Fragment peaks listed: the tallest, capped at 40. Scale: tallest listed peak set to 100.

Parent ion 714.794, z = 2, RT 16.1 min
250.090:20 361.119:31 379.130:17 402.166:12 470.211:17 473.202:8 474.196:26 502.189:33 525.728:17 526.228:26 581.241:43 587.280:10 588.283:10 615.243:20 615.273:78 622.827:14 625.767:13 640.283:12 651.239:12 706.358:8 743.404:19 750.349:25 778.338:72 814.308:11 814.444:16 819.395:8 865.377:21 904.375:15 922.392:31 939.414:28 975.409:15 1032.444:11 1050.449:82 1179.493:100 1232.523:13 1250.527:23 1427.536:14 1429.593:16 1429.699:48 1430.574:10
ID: GFC(+57.02)HLYSGQEAC(+57.02) 0.99
Theoretical neutral mass: 1427.5598 Da
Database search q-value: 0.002
Precursor neutral mass: 1427.573 Da
Annotation: 361.119 (y3-H2O), 379.130 (y3), 402.166 (int SGQE), 474.196 (a4), 502.189 (b4), 525.728 (b9^2), 581.241 (b10-H2O^2), 587.280 (a5), 615.273 (b5), 625.767 (b11^2), 651.239 (y6), 778.338 (b6), 814.308 (y7), 865.377 (b7), 904.375 (b8-H2O), 922.392 (b8), 1032.444 (b9-H2O), 1050.449 (b9), 1179.493 (b10), 1232.523 (b11-H2O), 1250.527 (b11)

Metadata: Digestion was done with trypsin. The measurements were made on timsTOF Pro.